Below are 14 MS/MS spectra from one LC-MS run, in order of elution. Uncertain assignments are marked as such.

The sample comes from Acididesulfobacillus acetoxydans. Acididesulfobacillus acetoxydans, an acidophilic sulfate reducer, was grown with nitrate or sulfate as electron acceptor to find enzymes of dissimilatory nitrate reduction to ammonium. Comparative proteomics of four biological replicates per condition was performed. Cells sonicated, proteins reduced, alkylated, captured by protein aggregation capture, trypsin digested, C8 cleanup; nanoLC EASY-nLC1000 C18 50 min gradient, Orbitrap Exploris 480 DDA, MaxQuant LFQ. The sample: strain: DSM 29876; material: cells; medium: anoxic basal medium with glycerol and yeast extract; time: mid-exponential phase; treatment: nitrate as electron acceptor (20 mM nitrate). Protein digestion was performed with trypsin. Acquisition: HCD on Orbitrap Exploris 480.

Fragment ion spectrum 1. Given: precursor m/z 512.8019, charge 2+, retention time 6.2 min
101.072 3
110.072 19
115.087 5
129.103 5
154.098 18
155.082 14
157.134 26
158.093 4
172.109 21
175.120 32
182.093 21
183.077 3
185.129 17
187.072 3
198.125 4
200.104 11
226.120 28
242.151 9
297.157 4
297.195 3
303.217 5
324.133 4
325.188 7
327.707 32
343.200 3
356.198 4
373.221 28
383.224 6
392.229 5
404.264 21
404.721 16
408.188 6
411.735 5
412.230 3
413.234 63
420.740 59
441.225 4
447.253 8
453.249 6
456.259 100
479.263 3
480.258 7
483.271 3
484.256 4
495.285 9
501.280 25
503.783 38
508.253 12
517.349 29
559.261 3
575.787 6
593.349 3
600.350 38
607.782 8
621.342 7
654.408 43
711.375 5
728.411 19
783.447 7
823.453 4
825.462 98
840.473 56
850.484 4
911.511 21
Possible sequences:
  LAGEHLTKR, 99%
Mods: none
Share of listed intensity explained: 50%
Measured neutral mass: 1023.589 Da
Fragment ions: 110.072: imm H | 157.134: a2 | 158.093: y1-17 | 175.120: y1 | 185.129: b2 | 187.072: int(GE) | 242.151: b3 | 303.217: y2 | 324.133: int(GEH) | 327.707: y5^2 | 383.224: y6-18^2 | 392.229: y6^2 | 404.264: y3 | 411.735: y7-18^2 | 412.230: y7-17^2 | 420.740: y7^2 | 447.253: y8-18^2 | 456.259: y8^2 | 480.258: a5 | 508.253: b5 | 517.349: y4 | 621.342: b6 | 654.408: y5 | 783.447: y6 | 823.453: y7-17 | 840.473: y7 | 850.484: b8 | 911.511: y8

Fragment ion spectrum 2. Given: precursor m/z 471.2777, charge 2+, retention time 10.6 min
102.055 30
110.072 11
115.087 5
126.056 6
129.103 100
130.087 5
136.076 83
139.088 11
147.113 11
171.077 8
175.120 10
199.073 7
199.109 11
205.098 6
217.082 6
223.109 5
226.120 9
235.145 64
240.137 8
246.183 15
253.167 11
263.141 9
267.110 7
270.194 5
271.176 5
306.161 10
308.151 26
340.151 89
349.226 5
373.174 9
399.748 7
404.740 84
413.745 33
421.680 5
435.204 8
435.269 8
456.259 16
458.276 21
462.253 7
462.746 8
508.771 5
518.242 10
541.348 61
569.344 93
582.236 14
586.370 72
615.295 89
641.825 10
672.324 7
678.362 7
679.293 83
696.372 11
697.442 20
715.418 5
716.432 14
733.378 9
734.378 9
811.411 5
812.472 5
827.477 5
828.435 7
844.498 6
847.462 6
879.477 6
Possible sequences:
  PQNIKDVK, 50%
  something unlisted, 50%
Measured neutral mass: 940.541 Da
Fragment ions: 129.103: y1-18 | 130.087: y1-17 | 147.113: y1 | 226.120: b2 | 246.183: y2 | 413.745: y7-18^2 | 678.362: b6-18 | 696.372: b6 | 716.432: y6 | 844.498: y7

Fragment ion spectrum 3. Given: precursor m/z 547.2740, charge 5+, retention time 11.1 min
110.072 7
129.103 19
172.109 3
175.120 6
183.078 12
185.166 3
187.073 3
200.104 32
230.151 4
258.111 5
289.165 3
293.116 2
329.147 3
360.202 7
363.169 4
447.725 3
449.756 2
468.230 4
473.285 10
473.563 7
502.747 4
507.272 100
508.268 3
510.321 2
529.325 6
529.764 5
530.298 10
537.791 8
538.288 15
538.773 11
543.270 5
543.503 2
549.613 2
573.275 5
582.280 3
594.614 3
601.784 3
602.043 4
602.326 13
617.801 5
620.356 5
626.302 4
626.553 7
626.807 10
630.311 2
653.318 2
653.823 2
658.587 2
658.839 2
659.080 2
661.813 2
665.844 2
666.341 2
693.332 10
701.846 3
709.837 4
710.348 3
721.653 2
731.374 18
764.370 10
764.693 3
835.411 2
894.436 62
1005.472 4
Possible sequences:
  TKVLKDHEPEH[Oxidation]PAAEEEHEHVVR, 20%
  TKVLKDH[Oxidation]EPEHPAAEEEHEHVVR, 15%
  something unlisted, 65%
The site of the modification is ambiguous.
Measured neutral mass: 2731.334 Da
Fragment ions (best match): 110.072: imm H | 175.120: y1 | 230.151: b2 | 468.230: y12^3 | 510.321: y4 | 573.275: y9-18^2 | 582.280: y9^2 | 594.614: y15^3 | 617.801: y10^2 | 653.318: y11^2 | 653.823: y11^2 M+1 | 665.844: b11^2 | 666.341: b11^2 M+1 | 693.332: y12-17^2 | 701.846: y12^2 | 721.653: y18^3

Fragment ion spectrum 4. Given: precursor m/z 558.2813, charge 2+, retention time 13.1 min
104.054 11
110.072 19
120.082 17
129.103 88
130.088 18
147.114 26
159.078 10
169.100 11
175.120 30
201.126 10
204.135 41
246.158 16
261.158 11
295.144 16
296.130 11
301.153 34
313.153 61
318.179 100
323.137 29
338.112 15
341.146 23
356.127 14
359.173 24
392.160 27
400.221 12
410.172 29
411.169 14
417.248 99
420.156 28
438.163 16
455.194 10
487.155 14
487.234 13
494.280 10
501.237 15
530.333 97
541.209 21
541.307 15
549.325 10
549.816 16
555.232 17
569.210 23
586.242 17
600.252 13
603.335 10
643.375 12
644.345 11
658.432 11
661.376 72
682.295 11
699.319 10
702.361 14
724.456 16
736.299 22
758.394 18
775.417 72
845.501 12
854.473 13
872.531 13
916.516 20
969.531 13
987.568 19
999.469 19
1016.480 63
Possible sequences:
  VD[Dehydrated]GSNMIVNGK, 55%
  VDGS[Dehydrated]NMIVNGK, 35%
The site of the modification is ambiguous.
Measured neutral mass: 1114.548 Da
Fragment ions (best match): 104.054: imm M | 129.103: y1-18 | 130.088: y1-17 | 147.114: y1 | 169.100: a2 | 204.135: y2 | 301.153: y3-17 | 313.153: a4 | 318.179: y3 | 323.137: b4-18 | 341.146: b4 | 400.221: y4-17 | 417.248: y4 | 438.163: b5-17 | 455.194: b5 | 530.333: y5 | 569.210: b6-17 | 644.345: y6-17 | 661.376: y6 | 682.295: b7-17 | 699.319: b7 | 758.394: y7-17 | 775.417: y7 | 999.469: y10-17 | 1016.480: y10

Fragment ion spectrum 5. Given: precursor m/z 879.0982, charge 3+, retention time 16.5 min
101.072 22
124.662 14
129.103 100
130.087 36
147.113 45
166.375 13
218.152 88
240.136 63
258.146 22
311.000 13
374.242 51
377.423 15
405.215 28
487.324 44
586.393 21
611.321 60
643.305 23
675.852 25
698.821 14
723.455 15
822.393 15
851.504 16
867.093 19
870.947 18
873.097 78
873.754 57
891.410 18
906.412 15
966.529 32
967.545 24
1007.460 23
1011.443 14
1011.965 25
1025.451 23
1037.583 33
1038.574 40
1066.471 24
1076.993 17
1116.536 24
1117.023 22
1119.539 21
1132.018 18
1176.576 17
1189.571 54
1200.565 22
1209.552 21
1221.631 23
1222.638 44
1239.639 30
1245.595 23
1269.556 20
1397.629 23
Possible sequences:
  EKFSEKNESGMQ[Deamidated]W[Oxidation]ADQHVIGVAK, 60%
  EKFSEKNESGM[Oxidation]QWADQHVIGVAK via the M+1 peak, 25%
  EKFSEKNESGM[Oxidation]Q[Deamidated]WADQHVIGVAK, 10%
Measured neutral mass: 2634.273 Da
Fragment ions (best match): 101.072: imm Q | 129.103: y1-18 | 130.087: y1-17 | 147.113: y1 | 218.152: y2 | 240.136: b2-18 | 258.146: b2 | 374.242: y4 | 405.215: b3 | 487.324: y5 | 586.393: y6 | 611.321: y11-18^2 | 675.852: y12-18^2 | 723.455: y7 | 822.393: y15^2 | 851.504: y8 | 873.097: p-18^3 | 966.529: y9 | 1025.451: b17^2 | 1037.583: y10 | 1066.471: b18-17^2 | 1189.571: y21^2 | 1200.565: b21-18^2 | 1209.552: b21^2 | 1221.631: y11-18 | 1222.638: y11-17 | 1239.639: y11

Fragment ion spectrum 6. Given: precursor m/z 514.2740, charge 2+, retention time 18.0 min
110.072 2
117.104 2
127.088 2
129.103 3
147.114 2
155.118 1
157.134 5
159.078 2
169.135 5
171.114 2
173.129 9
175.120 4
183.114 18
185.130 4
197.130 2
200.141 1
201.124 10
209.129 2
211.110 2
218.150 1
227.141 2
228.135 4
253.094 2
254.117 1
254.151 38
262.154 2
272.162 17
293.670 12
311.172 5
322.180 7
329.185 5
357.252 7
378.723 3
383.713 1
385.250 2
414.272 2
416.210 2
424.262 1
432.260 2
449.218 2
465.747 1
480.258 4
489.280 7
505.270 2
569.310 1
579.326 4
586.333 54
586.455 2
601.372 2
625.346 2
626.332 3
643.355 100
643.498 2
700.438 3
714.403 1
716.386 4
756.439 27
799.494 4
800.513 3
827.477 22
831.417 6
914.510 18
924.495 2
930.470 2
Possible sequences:
  PVDHVAFSR, 90%
Mods: none
Share of listed intensity explained: 9%
Measured neutral mass: 1026.533 Da
Fragment ions: 110.072: imm H | 169.135: a2 | 175.120: y1 | 197.130: b2 | 262.154: y2 | 416.210: y7^2 | 449.218: b4 | 465.747: y8^2 | 480.258: y4 | 505.270: p-18^2 | 579.326: y5 | 716.386: y6 | 831.417: y7 | 930.470: y8

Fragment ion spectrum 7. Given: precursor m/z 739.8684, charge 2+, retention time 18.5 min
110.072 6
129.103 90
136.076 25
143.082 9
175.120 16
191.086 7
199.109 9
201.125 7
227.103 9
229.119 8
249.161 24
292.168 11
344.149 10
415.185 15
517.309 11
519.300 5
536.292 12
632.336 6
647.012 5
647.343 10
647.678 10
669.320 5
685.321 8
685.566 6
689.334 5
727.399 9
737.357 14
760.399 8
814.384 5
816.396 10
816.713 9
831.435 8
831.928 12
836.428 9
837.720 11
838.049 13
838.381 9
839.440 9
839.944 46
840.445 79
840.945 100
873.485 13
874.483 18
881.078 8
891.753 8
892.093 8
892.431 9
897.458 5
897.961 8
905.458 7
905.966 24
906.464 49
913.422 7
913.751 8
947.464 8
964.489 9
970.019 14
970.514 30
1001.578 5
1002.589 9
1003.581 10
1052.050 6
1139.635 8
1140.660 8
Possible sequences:
  VEDAVQVGDM[Oxidation]ISAK via the M+1 peak, 90%
Mods: oxidation on M10
Share of listed intensity explained: 19%
Measured neutral mass: 1477.722 Da (M+1 peak)
Fragment ions: 129.103: y1-18 | 201.125: a2 | 229.119: b2 | 344.149: b3 | 415.185: b4 | 737.357: y7 | 836.428: y8 | 913.422: b9 | 947.464: y9-17 | 964.489: y9

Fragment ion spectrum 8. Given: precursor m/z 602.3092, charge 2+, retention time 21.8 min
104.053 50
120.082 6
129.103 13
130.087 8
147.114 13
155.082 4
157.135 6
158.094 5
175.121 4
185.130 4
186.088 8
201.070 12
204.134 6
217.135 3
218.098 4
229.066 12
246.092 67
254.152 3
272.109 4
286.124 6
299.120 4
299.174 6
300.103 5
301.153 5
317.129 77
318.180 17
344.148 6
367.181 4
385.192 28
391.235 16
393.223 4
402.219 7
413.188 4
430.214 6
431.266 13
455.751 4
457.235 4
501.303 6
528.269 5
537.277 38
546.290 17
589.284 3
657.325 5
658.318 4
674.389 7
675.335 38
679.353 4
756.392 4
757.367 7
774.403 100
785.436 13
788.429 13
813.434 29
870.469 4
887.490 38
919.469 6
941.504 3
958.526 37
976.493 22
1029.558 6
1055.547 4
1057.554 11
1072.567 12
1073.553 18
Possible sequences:
  MNAIVEDLNGK, 99%
Mods: none
Share of listed intensity explained: 68%
Measured neutral mass: 1202.604 Da
Fragment ions: 104.053: imm M | 129.103: y1-18 | 130.087: y1-17 | 147.114: y1 | 157.135: int(AI-28) | 158.094: int(NA-28) | 185.130: int(AI) | 186.088: int(NA) | 204.134: y2 | 218.098: a2 | 229.066: b2-17 | 246.092: b2 | 299.120: b3-18 | 299.174: int(NAI) | 300.103: b3-17 | 301.153: y3-17 | 317.129: b3 | 318.180: y3 | 344.148: int(VED) | 402.219: a4 | 413.188: b4-17 | 430.214: b4 | 431.266: y4 | 457.235: int(IVED) | 546.290: y5 | 657.325: y6-18 | 675.335: y6 | 756.392: y7-18 | 774.403: y7 | 870.469: y8-17 | 887.490: y8 | 941.504: y9-17 | 958.526: y9 | 1055.547: y10-17 | 1072.567: y10

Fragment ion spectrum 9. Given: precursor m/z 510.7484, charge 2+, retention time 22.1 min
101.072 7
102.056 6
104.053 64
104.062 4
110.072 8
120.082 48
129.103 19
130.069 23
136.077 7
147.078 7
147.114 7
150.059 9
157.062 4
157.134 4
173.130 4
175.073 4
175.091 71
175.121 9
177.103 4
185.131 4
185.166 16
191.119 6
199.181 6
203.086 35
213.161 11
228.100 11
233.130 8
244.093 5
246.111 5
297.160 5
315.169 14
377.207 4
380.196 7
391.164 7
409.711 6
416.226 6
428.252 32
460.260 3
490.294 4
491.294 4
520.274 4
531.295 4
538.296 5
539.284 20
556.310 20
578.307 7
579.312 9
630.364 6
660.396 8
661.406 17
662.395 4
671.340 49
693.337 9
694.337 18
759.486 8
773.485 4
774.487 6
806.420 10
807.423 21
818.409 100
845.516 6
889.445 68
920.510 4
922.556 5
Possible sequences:
  MAFDQIN[Ammonia-loss]AK, 75%
  something unlisted, 25%
Measured neutral mass: 1019.482 Da
Fragment ions: 101.072: imm Q | 104.053: imm M | 120.082: imm F | 129.103: y1-18 | 147.114: y1 | 175.091: a2 | 203.086: b2 | 244.093: int(DQ) | 297.160: y3-18 | 315.169: y3 | 391.164: int(FDQ) | 409.711: y7^2 | 428.252: y4 | 539.284: y5-17 | 556.310: y5 | 671.340: y6 | 818.409: y7 | 889.445: y8

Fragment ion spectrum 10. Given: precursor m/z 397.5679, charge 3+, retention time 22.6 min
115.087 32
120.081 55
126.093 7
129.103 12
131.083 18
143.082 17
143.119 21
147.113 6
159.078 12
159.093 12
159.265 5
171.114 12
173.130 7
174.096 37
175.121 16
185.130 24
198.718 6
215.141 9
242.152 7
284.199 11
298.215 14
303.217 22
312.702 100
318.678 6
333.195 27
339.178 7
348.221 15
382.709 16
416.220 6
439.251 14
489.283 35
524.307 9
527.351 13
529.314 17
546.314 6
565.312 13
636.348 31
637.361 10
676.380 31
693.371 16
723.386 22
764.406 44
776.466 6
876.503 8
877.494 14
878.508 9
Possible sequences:
  AAGLLAQFDKR via the M+1 peak, 90%
Mods: none
Share of listed intensity explained: 36%
Measured neutral mass: 1189.682 Da (M+1 peak)
Fragment ions: 115.087: a2 | 120.081: imm F | 143.082: b2 | 175.121: y1 | 242.152: int(AGL) | 284.199: int(GLL) | 298.215: int(LLA) | 303.217: y2 | 382.709: y6^2 | 439.251: y7^2 | 524.307: y9^2 | 565.312: y4 | 693.371: y5 | 764.406: y6 | 877.494: y7

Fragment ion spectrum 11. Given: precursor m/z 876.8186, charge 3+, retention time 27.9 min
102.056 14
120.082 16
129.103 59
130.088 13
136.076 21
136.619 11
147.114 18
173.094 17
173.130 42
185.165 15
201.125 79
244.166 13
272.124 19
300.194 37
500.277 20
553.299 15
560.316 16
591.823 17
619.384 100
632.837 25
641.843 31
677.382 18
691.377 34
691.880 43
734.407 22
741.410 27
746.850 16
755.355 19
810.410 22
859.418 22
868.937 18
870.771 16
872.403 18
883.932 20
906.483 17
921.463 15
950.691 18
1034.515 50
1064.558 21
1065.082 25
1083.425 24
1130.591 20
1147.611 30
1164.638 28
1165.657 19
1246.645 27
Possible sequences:
  SLVAEAVKPHSYVVLNADDPYVLK via the M+1 peak, 90%
Mods: none
Share of listed intensity explained: 68%
Measured neutral mass: 2627.434 Da (M+1 peak)
Fragment ions: 102.056: imm E | 129.103: y1-18 | 130.088: y1-17 | 136.076: imm Y | 147.114: y1 | 173.130: a2 | 201.125: b2 | 272.124: int(AEA) | 300.194: b3 | 500.277: b5 | 553.299: b6-18 | 560.316: b11^2 | 619.384: y5 | 632.837: b12-18^2 | 641.843: b12^2 | 691.377: b13^2 | 691.880: b13^2 M+1 | 734.407: y6 | 906.483: y16-18^2 | 1034.515: y9 | 1064.558: y19^2 | 1130.591: y10-17 | 1147.611: y10 | 1164.638: y21^2 | 1246.645: y11

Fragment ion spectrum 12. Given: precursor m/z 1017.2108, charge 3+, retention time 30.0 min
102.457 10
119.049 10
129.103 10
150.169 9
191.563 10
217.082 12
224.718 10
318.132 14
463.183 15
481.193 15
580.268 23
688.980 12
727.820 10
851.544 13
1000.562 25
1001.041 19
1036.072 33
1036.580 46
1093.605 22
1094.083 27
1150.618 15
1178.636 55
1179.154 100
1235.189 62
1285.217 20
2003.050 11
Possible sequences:
  TDTYVLGIDAPLRHSGDVEGTPGAVLIGPK via the M+1 peak, 90%
Mods: none
Share of listed intensity explained: 57%
Measured neutral mass: 3048.611 Da (M+1 peak)
Fragment ions: 129.103: y1-18 | 217.082: b2 | 318.132: b3 | 463.183: b4-18 | 481.193: b4 | 580.268: b5 | 851.544: y9 | 1000.562: y20^2 | 1036.072: y21^2 | 1036.580: y21^2 M+1 | 1093.605: y22^2 | 1178.636: y24^2 | 1235.189: y25^2

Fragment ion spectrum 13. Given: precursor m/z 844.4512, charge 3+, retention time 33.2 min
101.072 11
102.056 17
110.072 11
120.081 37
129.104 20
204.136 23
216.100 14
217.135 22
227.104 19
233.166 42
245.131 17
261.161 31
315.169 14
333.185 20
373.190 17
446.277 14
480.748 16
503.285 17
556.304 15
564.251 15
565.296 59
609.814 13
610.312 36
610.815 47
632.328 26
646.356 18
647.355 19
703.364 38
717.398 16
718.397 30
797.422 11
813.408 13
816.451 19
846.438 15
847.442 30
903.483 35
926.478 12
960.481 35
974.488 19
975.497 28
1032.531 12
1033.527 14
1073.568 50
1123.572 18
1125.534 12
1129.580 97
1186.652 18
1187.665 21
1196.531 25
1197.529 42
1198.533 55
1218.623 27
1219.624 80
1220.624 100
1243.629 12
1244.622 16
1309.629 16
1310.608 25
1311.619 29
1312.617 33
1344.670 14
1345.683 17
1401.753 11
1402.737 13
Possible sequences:
  FLEQGGKEAIITNPESLAEAVEGK via the M+1 peak, 99%
Mods: none
Share of listed intensity explained: 43%
Measured neutral mass: 2530.332 Da (M+1 peak)
Fragment ions: 101.072: imm Q | 102.056: imm E | 120.081: imm F | 129.104: y1-18 | 204.136: y2 | 233.166: a2 | 261.161: b2 | 315.169: y3-18 | 480.748: b9^2 | 503.285: y5 | 565.296: y11^2 | 632.328: y6 | 703.364: y7 | 816.451: y8 | 903.483: y9 | 960.481: b9 | 1032.531: y10 | 1033.527: y10 M+1 | 1073.568: b10 | 1129.580: y11 | 1186.652: b11 | 1187.665: b11 M+1 | 1243.629: y12 | 1244.622: y12 M+1 | 1344.670: y13 | 1345.683: y13 M+1 | 1401.753: b13

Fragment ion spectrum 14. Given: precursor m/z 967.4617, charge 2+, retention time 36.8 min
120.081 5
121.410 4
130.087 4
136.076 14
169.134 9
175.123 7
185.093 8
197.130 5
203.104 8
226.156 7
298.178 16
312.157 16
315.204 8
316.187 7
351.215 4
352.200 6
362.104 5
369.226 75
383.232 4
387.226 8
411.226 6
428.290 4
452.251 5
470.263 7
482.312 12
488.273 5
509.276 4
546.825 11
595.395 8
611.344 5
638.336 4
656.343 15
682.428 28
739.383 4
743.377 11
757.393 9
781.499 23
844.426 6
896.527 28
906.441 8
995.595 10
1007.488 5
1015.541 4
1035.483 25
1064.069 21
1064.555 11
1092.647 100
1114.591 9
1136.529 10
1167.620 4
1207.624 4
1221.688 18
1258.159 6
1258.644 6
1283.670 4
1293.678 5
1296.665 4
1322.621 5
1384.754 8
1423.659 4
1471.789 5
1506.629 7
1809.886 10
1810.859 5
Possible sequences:
  MDDLYEYFGRTDLPAK, 80%
  something unlisted, 20%
Measured neutral mass: 1932.909 Da
Fragment ions: 120.081: imm F | 130.087: y1-17 | 136.076: imm Y | 298.178: y3-17 | 315.204: y3 | 362.104: b3 | 428.290: y4 | 844.426: y14^2 | 1167.620: y10 | 1296.665: y11 | 1506.629: b12